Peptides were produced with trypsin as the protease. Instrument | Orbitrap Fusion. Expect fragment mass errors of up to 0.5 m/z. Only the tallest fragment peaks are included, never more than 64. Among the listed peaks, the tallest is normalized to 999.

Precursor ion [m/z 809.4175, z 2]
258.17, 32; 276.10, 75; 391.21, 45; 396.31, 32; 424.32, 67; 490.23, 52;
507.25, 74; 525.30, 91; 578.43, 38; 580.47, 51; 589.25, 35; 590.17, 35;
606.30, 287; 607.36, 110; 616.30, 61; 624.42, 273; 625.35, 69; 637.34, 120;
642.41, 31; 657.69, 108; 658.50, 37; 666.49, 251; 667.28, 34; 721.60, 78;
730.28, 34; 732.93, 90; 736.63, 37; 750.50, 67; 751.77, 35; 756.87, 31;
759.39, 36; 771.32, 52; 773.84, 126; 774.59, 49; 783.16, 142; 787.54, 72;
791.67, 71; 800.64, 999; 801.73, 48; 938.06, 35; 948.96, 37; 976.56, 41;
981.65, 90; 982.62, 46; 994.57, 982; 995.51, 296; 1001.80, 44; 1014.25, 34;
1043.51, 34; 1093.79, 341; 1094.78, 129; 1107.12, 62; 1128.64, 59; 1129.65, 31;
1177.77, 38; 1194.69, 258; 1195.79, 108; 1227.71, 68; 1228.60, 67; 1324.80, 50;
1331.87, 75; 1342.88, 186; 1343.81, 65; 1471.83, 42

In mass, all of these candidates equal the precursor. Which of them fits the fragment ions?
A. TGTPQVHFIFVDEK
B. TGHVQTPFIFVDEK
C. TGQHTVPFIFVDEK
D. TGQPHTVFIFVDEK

C fits best.

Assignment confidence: 99%
Assignments: 258.17 (y2-H2O), 276.10 (y2), 391.21 (y3), 396.31 (a4), 424.32 (b4), 490.23 (y4), 507.25 (b5-H2O), 525.30 (b5), 606.30 (b6-H2O), 624.42 (b6), 625.35 (b6 isotope), 637.34 (y5), 657.69 (y11-H2O++), 666.49 (y11++), 750.50 (y6), 800.64 (parent-H2O++), 976.56 (y8-H2O), 981.65 (b9), 982.62 (b9 isotope), 994.57 (y8), 995.51 (y8 isotope), 1093.79 (y9), 1094.78 (y9 isotope), 1128.64 (b10), 1129.65 (b10 isotope), 1177.77 (y10-NH3), 1194.69 (y10), 1195.79 (y10 isotope), 1227.71 (b11), 1324.80 (b12-H2O), 1331.87 (y11), 1342.88 (b12), 1343.81 (b12 isotope), 1471.83 (b13)